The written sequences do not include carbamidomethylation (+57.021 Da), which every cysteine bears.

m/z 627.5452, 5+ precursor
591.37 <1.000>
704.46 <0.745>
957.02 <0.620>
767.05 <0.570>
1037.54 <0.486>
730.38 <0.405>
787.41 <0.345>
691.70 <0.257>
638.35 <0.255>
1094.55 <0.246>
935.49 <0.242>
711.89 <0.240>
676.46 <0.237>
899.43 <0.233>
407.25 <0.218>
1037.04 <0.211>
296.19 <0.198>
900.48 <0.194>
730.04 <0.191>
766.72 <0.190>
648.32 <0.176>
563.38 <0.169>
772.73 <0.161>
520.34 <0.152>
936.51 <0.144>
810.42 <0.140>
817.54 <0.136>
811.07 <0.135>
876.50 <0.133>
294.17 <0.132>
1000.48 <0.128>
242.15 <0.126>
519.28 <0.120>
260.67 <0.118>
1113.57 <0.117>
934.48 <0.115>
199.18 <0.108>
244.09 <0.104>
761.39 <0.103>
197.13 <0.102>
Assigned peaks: 787.41 is y6; 519.28 is y8 2+ +HL; 957.02 is y16 2+; 638.35 is y16 3+; 1037.04 is y17 2+ +C; 691.70 is y17 3+; 1094.55 is y18 2+ +D; 730.04 is y18 3+; 772.73 is y19 3+ +Q; 810.42 is y20 3+ +L; 294.17 is b2 +RH; 407.25 is b3 +I; 520.34 is b4 +L; 260.67 is b4 2+; 591.37 is b5 +A; 296.19 is b5 2+; 704.46 is b6 +I; 817.54 is b7 +L; 563.38 is a5; 676.46 is a6; 242.15 is internal-LQ; 244.09 is internal-QD; 730.38 is y18 3+ M+1; 1037.54 is y17 2+ M+1
Interpretation: RHILAILQDCPSLRPPIDHLCELLPR as its M+1 isotope (prob. 90%)
Molecular formula: C138H230N42O37S2
Calculated monoisotopic mass: 3131.6848 Da
Share of listed intensity explained: 70%
Cleavages seen: 11 of 25
Protein: NADPH--cytochrome P450 reductase (POR, P16435)
Stretches of unproven order: R1-H2, P11-D18, H19-L20, C21-R26

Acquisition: Organism of origin: Homo sapiens. Sample details: strain: NB4; material: cells; medium: RPMI-1640; method: label-free nanoLC-MS/MS, Q Exactive, Top10 HCD. Digestion: trypsin. For these spectra the fragmentation method was HCD.